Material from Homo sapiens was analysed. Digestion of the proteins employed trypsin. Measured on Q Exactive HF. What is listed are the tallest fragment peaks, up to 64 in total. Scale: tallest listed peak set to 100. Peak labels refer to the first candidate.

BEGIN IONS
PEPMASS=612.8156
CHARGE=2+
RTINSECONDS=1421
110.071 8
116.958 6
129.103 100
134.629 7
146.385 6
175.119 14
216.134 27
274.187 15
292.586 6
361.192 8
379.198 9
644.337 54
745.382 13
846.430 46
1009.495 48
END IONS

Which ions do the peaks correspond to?
175.119 -> y1+, 216.134 -> b2+, 274.187 -> y2+, 379.198 -> b3+, 644.337 -> y6+, 745.382 -> y7+, 846.430 -> y8+, 1009.495 -> y9+

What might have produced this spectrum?
SKYTTPSGEVR 0.99

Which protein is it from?
Puromycin-sensitive aminopeptidase-like protein (NPEPPSL1, A6NEC2), residues 162 to 172; number of other genes with the same peptide: 1.

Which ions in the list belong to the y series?
y1, y2, y6, y7, y8 and y9.

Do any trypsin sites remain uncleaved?
Cleavage was missed after K2, for a total of 1.